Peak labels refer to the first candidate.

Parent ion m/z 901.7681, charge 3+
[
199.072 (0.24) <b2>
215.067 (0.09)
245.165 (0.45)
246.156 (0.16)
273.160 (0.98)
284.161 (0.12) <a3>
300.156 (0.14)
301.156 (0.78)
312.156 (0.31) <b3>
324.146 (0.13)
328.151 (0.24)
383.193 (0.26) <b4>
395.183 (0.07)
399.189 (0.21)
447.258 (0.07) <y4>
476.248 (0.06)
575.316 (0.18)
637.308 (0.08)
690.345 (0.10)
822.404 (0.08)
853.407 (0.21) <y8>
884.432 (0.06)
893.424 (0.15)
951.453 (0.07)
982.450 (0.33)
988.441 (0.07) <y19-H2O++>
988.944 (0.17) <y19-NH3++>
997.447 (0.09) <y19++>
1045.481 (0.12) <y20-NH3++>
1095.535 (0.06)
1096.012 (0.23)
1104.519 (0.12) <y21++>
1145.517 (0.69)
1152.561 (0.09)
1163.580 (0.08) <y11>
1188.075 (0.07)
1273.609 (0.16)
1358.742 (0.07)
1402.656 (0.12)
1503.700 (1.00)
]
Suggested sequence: [+26.0157]-DGLALTLSNDVQGDDGRPAYGDGKDK
Confidence: very weak
Close rivals: none in contention

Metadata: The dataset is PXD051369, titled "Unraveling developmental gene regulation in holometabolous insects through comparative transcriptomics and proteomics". Taxonomy: Bombyx mori. The peptides come from proteins digested with trypsin. These are HCD spectra acquired on Orbitrap Exploris 480.